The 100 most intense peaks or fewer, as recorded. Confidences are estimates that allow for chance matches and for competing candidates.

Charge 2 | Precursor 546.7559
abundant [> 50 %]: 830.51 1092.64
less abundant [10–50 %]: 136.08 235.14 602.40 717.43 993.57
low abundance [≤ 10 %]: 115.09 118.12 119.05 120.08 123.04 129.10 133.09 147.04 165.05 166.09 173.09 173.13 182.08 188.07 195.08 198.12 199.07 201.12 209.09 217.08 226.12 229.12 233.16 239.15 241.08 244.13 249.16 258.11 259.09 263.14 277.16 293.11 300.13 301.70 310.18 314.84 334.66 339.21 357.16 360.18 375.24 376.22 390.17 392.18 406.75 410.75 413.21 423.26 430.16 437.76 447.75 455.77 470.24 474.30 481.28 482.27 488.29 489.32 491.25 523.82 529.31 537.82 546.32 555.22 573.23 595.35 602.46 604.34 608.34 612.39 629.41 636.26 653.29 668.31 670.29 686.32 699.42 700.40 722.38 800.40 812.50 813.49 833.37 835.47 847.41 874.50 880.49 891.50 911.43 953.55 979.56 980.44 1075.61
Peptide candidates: {"IPMQSEPQY": "very likely, 90%"}
Formula: C48H73N11O16S; Precursor mass error: +1.4 ppm; Bond coverage: 3 of 8; Protein match: Protein angel homolog 1 (ANGEL1, Q9UNK9); Residues: 150-158
Interpreted peaks: 182.08 (y1), 470.24 (b4), 686.32 (b6), 911.43 (b8), 293.11 (y2-NH3), 390.17 (y3-NH3), 668.31 (b6-H2O), 136.08 (Y immonium)
Probably co-isolated: EELNNAIKY [z=2] - 259.09 (b2), 310.18 (y2), 423.26 (y3), 608.34 (y5), 722.38 (y6), 835.47 (y7)

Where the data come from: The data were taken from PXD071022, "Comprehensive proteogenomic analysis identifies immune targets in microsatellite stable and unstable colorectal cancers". The biological source of the sample is Homo sapiens. Conditions of this sample: material: primary tumor tissue (sigmoid colon); clinical group: colon adenocarcinoma; extract: HLA class I peptides (W6/32 immunoprecipitation). The peptides under study were measured in the absence of a protease digestion step. Instrument for these spectra: Orbitrap Ascend.